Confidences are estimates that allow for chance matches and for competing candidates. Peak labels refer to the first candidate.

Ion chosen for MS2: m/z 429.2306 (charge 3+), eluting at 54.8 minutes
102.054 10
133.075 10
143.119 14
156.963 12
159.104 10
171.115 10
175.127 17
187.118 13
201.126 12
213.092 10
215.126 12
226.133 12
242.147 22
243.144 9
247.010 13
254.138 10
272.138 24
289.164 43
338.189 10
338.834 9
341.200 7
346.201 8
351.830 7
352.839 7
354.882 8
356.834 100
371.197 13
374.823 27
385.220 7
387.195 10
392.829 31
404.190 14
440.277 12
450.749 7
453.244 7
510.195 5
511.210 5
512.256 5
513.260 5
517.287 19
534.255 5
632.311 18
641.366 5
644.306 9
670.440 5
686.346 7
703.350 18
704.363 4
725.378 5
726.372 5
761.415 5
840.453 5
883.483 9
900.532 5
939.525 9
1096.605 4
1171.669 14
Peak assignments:
102.05	immonium E
242.15	b2
272.14	y2-NH3
289.16	y2
404.19	y3
453.24	b4-NH3
632.31	y5
703.35	y6
Best candidate: IQVEIADIDNR
Estimated confidence: very high
Mods: none
Chemical formula: C54H92N16O20
Monoisotopic mass: 1284.6674 Da
Precursor error: +2.0 ppm
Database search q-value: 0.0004
Protein's organism: Corynebacterium glutamicum
Precursor neutral mass: 1284.670 Da
Order taken from the database: I1-Q2, V3-I5, D7-I8, N10-R11

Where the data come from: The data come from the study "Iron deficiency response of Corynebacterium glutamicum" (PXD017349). The sample was prepared from Corynebacterium glutamicum ATCC 13032. Digestion protease: trypsin. Tandem mass spectra were obtained on TripleTOF 6600.